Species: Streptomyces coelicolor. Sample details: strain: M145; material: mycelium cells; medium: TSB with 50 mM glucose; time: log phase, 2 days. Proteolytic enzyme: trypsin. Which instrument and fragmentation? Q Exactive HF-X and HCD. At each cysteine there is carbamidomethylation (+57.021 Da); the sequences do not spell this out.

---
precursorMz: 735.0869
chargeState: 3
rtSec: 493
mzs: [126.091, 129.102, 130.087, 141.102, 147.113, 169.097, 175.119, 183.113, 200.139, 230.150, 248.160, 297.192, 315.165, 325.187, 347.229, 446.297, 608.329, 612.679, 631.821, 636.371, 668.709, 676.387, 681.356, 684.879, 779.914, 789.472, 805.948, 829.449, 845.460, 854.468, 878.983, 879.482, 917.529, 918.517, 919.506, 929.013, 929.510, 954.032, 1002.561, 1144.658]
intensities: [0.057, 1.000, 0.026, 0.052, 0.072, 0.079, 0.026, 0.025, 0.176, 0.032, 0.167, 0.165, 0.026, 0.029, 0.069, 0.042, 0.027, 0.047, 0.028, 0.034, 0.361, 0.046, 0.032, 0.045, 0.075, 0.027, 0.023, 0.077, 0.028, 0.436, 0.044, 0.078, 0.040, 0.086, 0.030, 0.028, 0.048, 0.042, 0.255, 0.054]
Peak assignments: 147.11 [y1 +K], 248.16 [y2 +T], 347.23 [y3 +V], 446.30 [y4 +V], 676.39 [y6 +TE], 789.47 [y7 +I], 917.53 [y8 +Q], 1144.66 [y10 +GK(+42.01)], 684.88 [y12++ +SH], 805.95 [y14++ +LE], 854.47 [y15++ +P], 918.52 [y16++ +K], 954.03 [y17++ +A], 1002.56 [y18++ +P], 668.71 [y18+++], 200.14 [b2 +AK], 297.19 [b3 +P], 879.48 [b16++], 929.01 [b17++ +V], 129.10 [y1-H2O], 130.09 [y1-NH3], 230.15 [y2-H2O], 845.46 [y15-H2O++], 183.11 [b2-NH3], 141.10 [internal-PA-CO], 169.10 [internal-PA], 636.37 [internal-PAKPLE], 126.09 [Imm-K(ac)-NH3], 929.51 [b17++ 13C]
Sequences that fit:
* AKPAKPLESHGK(+42.01)QITEVVTK, confident, 99%
Modified residues: acetylation on K12
Error: +0.7 ppm
Intensity explained: 89%
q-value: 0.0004
Source protein: Conserved hypothetical membrane protein (SCO3967, Q93J39)
Position in protein: 88-107
Organism: Streptomyces coelicolor
Measured neutral mass: 2202.239 Da
Order not shown by the fragments: A1-K2, L7-E8, S9-H10, G11-K12, T15-E16